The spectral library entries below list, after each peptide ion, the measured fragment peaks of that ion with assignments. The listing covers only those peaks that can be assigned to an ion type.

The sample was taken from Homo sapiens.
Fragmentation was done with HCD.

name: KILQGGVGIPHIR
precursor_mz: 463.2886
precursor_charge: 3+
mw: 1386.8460
peaks:
  - [110.072, 3, "imm. H"]
  - [175.118, 13, "y(1)"]
  - [207.124, 1, "internal PH-CO"]
  - [213.134, 11, "y(3)^2"]
  - [235.118, 17, "internal PH"]
  - [242.149, 3, "internal LQ"]
  - [261.660, 37, "y(4)^2"]
  - [288.202, 10, "y(2)"]
  - [348.202, 1, "internal IPH"]
  - [356.190, 2, "internal LQGG"]
  - [408.236, 4, "y(3)-NH3"]
  - [425.261, 19, "y(3)"]
  - [505.287, 8, "y(4)-NH3"]
  - [522.314, 100, "y(4)"]
  - [540.354, 1, "b(5)"]
  - [580.344, 4, "b(6)-NH3"]
  - [597.369, 7, "b(6)"]
  - [692.419, 14, "y(6)"]
  - [696.436, 3, "b(7)"]
  - [725.465, 3, "a(8)"]
  - [735.446, 5, "b(8)-H2O"]
  - [736.438, 8, "b(8)-NH3"]
  - [753.460, 14, "b(8)"]
  - [866.545, 2, "b(9)"]
  - [905.528, 7, "y(9)"]
Confidence in the match: 0.99

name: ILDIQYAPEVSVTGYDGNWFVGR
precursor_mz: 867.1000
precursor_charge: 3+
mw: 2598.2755
peaks:
  - [120.081, 7, "imm. F"]
  - [136.075, 24, "imm. Y"]
  - [159.091, 5, "imm. W"]
  - [175.118, 7, "y(1)"]
  - [199.180, 22, "a(2)"]
  - [201.123, 7, "internal VT"]
  - [227.103, 27, "internal PE"]
  - [227.175, 15, "b(2)"]
  - [229.118, 5, "internal LD"]
  - [232.140, 53, "y(2)"]
  - [242.149, 8, "internal IQ"]
  - [298.140, 6, "internal APE"]
  - [326.170, 24, "internal PEV"]
  - [331.208, 32, "y(3)"]
  - [342.202, 41, "b(3)"]
  - [357.175, 8, "internal DIQ"]
  - [363.165, 5, "internal QYA"]
  - [405.212, 5, "internal IQY"]
  - [437.162, 7, "internal TGYD"]
  - [470.260, 8, "internal LDIQ"]
  - [476.248, 5, "internal IQYA"]
  - [478.275, 40, "y(4)"]
  - [520.236, 7, "internal DIQY"]
  - [583.342, 8, "b(5)"]
  - [613.314, 4, "internal PEVSVT"]
  - [664.356, 18, "y(5)"]
  - [746.402, 21, "b(6)"]
  - [817.444, 53, "b(7)"]
  - [835.417, 72, "y(7)"]
  - [891.912, 6, "y(16)^2"]
  - [950.444, 61, "y(8)"]
  - [1043.533, 13, "b(9)"]
  - [1113.505, 49, "y(9)"]
  - [1142.606, 6, "b(10)"]
  - [1170.527, 94, "y(10)"]
  - [1211.635, 20, "b(11)-H2O"]
  - [1271.580, 100, "y(11)"]
  - [1370.661, 6, "y(12)"]
  - [1457.684, 15, "y(13)"]
Confidence in the match: 0.99

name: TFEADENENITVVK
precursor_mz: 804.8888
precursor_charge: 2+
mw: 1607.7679
peaks:
  - [120.081, 13, "imm. F"]
  - [129.103, 9, "y(1)-H2O"]
  - [130.086, 5, "y(1)-NH3"]
  - [147.113, 14, "y(1)"]
  - [201.124, 10, "internal TV"]
  - [217.082, 2, "internal DE-CO"]
  - [221.128, 100, "a(2)"]
  - [228.169, 2, "y(2)-H2O"]
  - [245.077, 3, "internal DE"]
  - [246.181, 16, "y(2)"]
  - [249.123, 44, "b(2)"]
  - [277.120, 4, "internal FE"]
  - [345.250, 5, "y(3)"]
  - [360.153, 2, "b(3)-H2O"]
  - [378.166, 25, "b(3)"]
  - [446.297, 22, "y(4)"]
  - [546.222, 10, "b(5)-H2O"]
  - [673.423, 9, "y(6)"]
  - [802.466, 9, "y(7)"]
  - [1045.554, 12, "y(9)"]
  - [1160.588, 22, "y(10)"]
  - [1231.615, 29, "y(11)"]
  - [1360.655, 20, "y(12)"]
Confidence in the match: 0.99

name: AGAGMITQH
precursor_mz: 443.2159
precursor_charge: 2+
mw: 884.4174
peaks:
  - [101.071, 27, "a(2)"]
  - [104.053, 18, "imm. M"]
  - [110.072, 51, "imm. H"]
  - [129.066, 79, "b(2)"]
  - [156.077, 100, "y(1)"]
  - [161.074, 7, "internal GM-CO"]
  - [186.087, 16, "internal GAG"]
  - [189.069, 9, "internal GM"]
  - [197.129, 9, "internal IT-H2O"]
  - [200.103, 20, "b(3)"]
  - [212.103, 10, "internal TQ-H2O"]
  - [215.139, 9, "internal IT"]
  - [230.113, 9, "internal TQ"]
  - [257.124, 13, "b(4)"]
  - [260.106, 9, "internal AGM"]
  - [266.125, 13, "y(2)-H2O"]
  - [267.108, 30, "y(2)-NH3"]
  - [284.135, 16, "y(2)"]
  - [302.153, 7, "internal GMI"]
  - [317.128, 7, "internal GAGM"]
  - [385.183, 67, "y(3)"]
  - [388.163, 6, "b(5)"]
  - [398.689, 6, "y(8)-H2O^2"]
  - [403.197, 7, "internal GMIT"]
  - [480.256, 8, "y(4)-H2O"]
  - [498.267, 50, "y(4)"]
  - [629.309, 17, "y(5)"]
  - [686.328, 48, "y(6)"]
  - [757.364, 11, "y(7)"]
  - [814.387, 12, "y(8)"]
Confidence in the match: 0.99

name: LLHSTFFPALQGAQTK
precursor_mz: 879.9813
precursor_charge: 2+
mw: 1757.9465
peaks:
  - [120.081, 9, "imm. F"]
  - [130.086, 9, "y(1)-NH3"]
  - [147.113, 13, "y(1)"]
  - [199.181, 10, "a(2)"]
  - [207.088, 17, "internal HS-H2O"]
  - [225.098, 42, "internal HS"]
  - [248.161, 31, "y(2)"]
  - [251.150, 20, "internal LH"]
  - [257.125, 8, "internal QGA"]
  - [282.182, 9, "internal PAL"]
  - [346.224, 20, "b(3)-H2O"]
  - [358.209, 13, "y(3)-H2O"]
  - [359.193, 16, "y(3)-NH3"]
  - [364.235, 99, "b(3)"]
  - [376.220, 14, "y(3)"]
  - [410.240, 16, "internal PALQ"]
  - [433.255, 9, "b(4)-H2O"]
  - [447.257, 16, "y(4)"]
  - [451.267, 13, "b(4)"]
  - [473.213, 13, "internal HSTF"]
  - [504.278, 38, "y(5)"]
  - [534.306, 19, "b(5)-H2O"]
  - [538.299, 16, "internal PALQGA"]
  - [552.312, 7, "b(5)"]
  - [614.326, 9, "y(6)-H2O"]
  - [615.307, 9, "y(6)-NH3"]
  - [632.339, 17, "y(6)"]
  - [681.370, 15, "b(6)-H2O"]
  - [699.387, 17, "b(6)"]
  - [745.420, 20, "y(7)"]
  - [757.888, 9, "y(14)-H2O^2"]
  - [828.438, 10, "b(7)-H2O"]
  - [846.448, 19, "b(7)"]
  - [896.476, 9, "y(9)-NH3"]
  - [913.510, 100, "y(9)"]
  - [1014.537, 10, "b(9)"]
  - [1060.580, 29, "y(10)"]
  - [1207.649, 19, "y(11)"]
  - [1308.699, 24, "y(12)"]
  - [1395.724, 51, "y(13)"]
Confidence in the match: 0.99